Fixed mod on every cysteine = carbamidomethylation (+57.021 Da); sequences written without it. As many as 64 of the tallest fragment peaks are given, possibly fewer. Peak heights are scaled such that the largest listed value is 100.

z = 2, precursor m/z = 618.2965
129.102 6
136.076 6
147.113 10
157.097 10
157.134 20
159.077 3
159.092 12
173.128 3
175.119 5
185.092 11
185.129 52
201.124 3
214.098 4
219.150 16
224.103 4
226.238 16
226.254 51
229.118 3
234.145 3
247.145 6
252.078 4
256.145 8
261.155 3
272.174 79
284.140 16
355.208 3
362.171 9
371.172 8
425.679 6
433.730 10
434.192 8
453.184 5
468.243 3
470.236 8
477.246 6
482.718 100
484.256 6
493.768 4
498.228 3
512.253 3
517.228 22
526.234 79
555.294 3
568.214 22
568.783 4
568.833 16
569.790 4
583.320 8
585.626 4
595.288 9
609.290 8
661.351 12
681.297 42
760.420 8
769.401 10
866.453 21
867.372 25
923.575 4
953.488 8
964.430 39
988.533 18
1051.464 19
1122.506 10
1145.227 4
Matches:
* LASPWLDT(+79.97)PR (secure)
Mods: phosphorylation on T8; Calculated mass: 1234.5747 Da; Bonds covered: 9 of 9; Precursor neutral mass: 1234.578 Da; Residues the ladder does not order: none
Peaks accounted for:
SP-CO internal	157.097
a2	157.134
AS internal	159.077
imm W	159.092
y1	175.119
SP internal	185.092
b2	185.129
LD-CO internal	201.124
LD internal	229.118
PW-CO internal	256.145
y2	272.174
PW internal	284.140
y3-H3PO4	355.208
SPW internal	371.172
y6-NH3^2	425.679
y7-H3PO4^2	433.730
y6^2	434.192
y3	453.184
y4-H3PO4	470.236
y8-H3PO4^2	477.246
y7^2	482.718
SPWL internal	484.256
PWLD internal	512.253
y8-H2O^2	517.228
y8^2	526.234
b5	555.294
y4	568.214
y5-H3PO4	583.320
p-H2O^2	609.290
y5	681.297
y6-H3PO4	769.401
y6	867.372
y8-H3PO4	953.488
y8	1051.464
y9	1122.506

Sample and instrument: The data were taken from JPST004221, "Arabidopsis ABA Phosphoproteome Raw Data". The material is from Arabidopsis thaliana. Experimental condition: strain: Col-0; genotype: wild type; material: root; treatment: abscisic acid (ABA); dose: 50 µM; time: 0 min; extract: phosphopeptide enrichment (HAMMOC). Digest: trypsin. Which instrument and fragmentation? Q Exactive and HCD.